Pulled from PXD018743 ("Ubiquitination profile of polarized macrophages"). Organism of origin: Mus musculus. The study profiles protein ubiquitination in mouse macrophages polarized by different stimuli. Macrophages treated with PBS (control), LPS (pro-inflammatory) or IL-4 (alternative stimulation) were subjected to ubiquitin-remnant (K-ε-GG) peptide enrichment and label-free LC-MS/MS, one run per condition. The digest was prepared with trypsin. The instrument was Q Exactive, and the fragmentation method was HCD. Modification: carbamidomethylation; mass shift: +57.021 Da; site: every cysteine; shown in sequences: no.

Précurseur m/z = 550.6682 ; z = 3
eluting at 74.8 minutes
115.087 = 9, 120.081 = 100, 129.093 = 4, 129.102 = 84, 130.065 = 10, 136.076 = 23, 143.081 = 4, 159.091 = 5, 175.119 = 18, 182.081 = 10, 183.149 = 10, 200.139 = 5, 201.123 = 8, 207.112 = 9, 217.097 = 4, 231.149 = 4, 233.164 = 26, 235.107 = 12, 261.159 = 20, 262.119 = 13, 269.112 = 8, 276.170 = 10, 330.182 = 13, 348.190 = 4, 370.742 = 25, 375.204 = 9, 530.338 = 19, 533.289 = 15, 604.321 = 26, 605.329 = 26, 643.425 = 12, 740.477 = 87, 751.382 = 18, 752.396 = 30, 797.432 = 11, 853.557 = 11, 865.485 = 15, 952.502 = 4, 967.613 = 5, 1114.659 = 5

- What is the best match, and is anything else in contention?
  1. FKFLFNLPLNIKR | confident

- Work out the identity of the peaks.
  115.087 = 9 [unknown], 120.081 = 100 [Imm-F], 129.093 = 4 [unknown], 129.102 = 84 [unknown], 130.065 = 10 [unknown], 136.076 = 23 [unknown], 143.081 = 4 [unknown], 159.091 = 5 [unknown], 175.119 = 18 [y1], 182.081 = 10 [unknown], 183.149 = 10 [unknown], 200.139 = 5 [y3-NH3++], 201.123 = 8 [unknown], 207.112 = 9 [unknown], 217.097 = 4 [unknown], 231.149 = 4 [unknown], 233.164 = 26 [int FL-CO], 235.107 = 12 [unknown], 261.159 = 20 [int FL], 262.119 = 13 [int FN], 269.112 = 8 [unknown], 276.170 = 10 [b2], 330.182 = 13 [unknown], 348.190 = 4 [unknown], 370.742 = 25 [y6++], 375.204 = 9 [int LFN], 530.338 = 19 [y4], 533.289 = 15 [unknown], 604.321 = 26 [unknown], 605.329 = 26 [unknown], 643.425 = 12 [y5], 740.477 = 87 [y6], 751.382 = 18 [unknown], 752.396 = 30 [unknown], 797.432 = 11 [b6], 853.557 = 11 [y7], 865.485 = 15 [unknown], 952.502 = 4 [unknown], 967.613 = 5 [y8], 1114.659 = 5 [y9]

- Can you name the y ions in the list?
  y1, y4, y5, y6, y7, y8 and y9.

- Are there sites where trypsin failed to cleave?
  2 found, after K2 and K12.